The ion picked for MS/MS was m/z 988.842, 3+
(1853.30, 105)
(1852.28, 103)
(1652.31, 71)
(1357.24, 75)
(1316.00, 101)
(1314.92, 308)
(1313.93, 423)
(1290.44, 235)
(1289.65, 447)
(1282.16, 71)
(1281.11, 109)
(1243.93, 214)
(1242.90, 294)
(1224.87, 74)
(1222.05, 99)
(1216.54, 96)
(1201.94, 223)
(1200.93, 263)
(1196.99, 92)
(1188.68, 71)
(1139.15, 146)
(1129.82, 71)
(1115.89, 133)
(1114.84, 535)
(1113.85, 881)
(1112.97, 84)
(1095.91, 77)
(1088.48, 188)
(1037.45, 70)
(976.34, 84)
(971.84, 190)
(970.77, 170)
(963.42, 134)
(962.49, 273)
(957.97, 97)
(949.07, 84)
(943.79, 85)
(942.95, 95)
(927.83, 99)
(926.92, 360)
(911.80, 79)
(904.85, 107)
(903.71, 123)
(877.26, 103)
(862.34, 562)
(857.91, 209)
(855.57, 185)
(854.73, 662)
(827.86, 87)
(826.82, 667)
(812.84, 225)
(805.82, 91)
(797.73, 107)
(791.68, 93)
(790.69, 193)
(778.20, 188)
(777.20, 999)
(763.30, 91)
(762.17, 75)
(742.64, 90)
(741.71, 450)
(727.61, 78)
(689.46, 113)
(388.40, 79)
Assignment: IVLAASGVDHEELM(+15.99)AVAEPLLTDWPSGK
Conf.: 90%
Alternative assignments: n/a
Molecular formula: C132H210N32O43S
Backbone bonds with an ion: 9 of 27
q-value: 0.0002
Precursor neutral mass: 2963.504 Da
Residues whose order the peaks leave open: I1-M14, P19-L20, D23-W24, P25-K28
Assignments:
mz,ion
388.40,y4
689.46,y6
741.71,b14^2+
777.20,b15^2+
790.69,y7
791.68,y7 13C
826.82,b16^2+
862.34,b17^2+
903.71,y8
926.92,b18^2+
1088.48,b21^2+
1095.91,y10-H2O
1113.85,y10
1114.84,y10 13C
1129.82,b22-H2O^2+
1224.87,y11-H2O
1242.90,y11
1243.93,y11 13C
1289.65,b24^2+
1313.93,y12
1314.92,y12 13C

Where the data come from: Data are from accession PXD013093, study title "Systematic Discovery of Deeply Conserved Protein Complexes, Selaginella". organism=Selaginella moellendorffii. Sample details: run type: fraction series; material: green tissue; extract: native protein extract, size exclusion chromatography; fraction: SEC fraction 04. Proteins were digested with trypsin. MS used: Orbitrap Fusion Lumos. MS2 resolution: low (0.5 m/z tolerance).